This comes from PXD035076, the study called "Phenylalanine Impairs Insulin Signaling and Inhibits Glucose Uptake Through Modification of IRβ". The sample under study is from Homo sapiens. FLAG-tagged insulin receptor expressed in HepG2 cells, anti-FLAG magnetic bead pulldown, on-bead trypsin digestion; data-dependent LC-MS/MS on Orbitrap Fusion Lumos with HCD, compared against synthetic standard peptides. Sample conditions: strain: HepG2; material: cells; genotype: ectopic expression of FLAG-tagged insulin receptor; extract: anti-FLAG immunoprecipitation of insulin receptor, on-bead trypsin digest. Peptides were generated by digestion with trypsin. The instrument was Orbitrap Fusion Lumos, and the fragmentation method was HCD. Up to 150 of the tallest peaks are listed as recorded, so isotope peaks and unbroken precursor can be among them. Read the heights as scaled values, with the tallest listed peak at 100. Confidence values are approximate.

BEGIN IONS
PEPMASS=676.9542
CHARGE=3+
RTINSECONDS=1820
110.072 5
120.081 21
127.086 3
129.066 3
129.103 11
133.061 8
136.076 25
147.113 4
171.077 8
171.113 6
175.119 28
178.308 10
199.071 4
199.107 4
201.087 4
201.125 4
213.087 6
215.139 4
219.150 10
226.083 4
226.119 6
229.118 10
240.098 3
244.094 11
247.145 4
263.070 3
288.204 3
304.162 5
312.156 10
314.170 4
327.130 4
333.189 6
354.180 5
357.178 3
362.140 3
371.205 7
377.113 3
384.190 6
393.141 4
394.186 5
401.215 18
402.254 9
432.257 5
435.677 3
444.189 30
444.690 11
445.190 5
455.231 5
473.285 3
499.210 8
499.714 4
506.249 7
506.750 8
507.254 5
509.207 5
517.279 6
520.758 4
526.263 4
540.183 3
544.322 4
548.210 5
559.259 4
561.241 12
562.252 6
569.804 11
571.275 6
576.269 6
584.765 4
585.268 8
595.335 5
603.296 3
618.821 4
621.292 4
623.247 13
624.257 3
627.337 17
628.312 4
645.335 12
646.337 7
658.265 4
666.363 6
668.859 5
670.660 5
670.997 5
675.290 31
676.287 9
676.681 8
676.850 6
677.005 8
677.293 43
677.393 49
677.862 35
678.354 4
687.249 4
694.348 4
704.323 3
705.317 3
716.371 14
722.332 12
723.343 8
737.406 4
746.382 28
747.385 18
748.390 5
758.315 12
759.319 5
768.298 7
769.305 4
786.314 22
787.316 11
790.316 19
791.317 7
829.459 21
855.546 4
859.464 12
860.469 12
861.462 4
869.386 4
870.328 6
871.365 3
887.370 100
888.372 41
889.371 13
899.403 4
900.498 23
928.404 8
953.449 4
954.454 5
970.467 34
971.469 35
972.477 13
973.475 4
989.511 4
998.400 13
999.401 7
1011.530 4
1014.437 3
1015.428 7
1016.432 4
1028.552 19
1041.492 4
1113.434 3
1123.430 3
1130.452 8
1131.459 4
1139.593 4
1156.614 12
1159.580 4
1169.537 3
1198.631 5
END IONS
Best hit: FVM(+15.99)DGGYLDQPDNC(+57.02)PER
P(correct): 99%
Elemental formula: C85H125N23O31S2 | Monoisotopic mass: 2027.8353 Da | Bond coverage: 13 of 16 | From protein: Insulin receptor (INSR, P06213) | Precursor neutral mass: 2027.841 Da
What each peak is: y1 175.119 | y2 304.162 | y3 401.215 | y4 561.241 | y5 675.290 | y6 790.316 | y7 887.370 | y7++ 444.189 | y8 1015.428 | y9 1130.452 | b2 247.145 | b4 509.207 | b6 623.247 | b7 786.314 | b8 899.403 | y3-NH3 384.190 | y5-NH3 658.265 | y7-NH3++ 435.677 | y8-NH3 998.400 | y8-H2O++ 499.210 | y9-NH3 1113.434 | b7-H2O 768.298 | a2 219.150 | a7 758.315 | int LD-CO 201.125 | int PD 213.087 | int QP 226.119 | int LD 229.118 | int DQ 244.094 | int M(+15.99)D 263.070 | int PDN 327.130 | int LDQ 357.178 | int VM(+15.99)D 362.140 | int M(+15.99)DGG 377.113 | int DGGY 393.141 | imm F 120.081 | imm Y 136.076 | y7++ isotope 444.690 | y7++ 2nd isotope 445.190 | y8-H2O++ isotope 499.714 | a7 isotope 759.319 | b7-H2O isotope 769.305 | b7 isotope 787.316 | y6 isotope 791.317 | y7 isotope 888.372 | y7 2nd isotope 889.371 | y8-NH3 isotope 999.401 | y8 isotope 1016.432 | y9 isotope 1131.459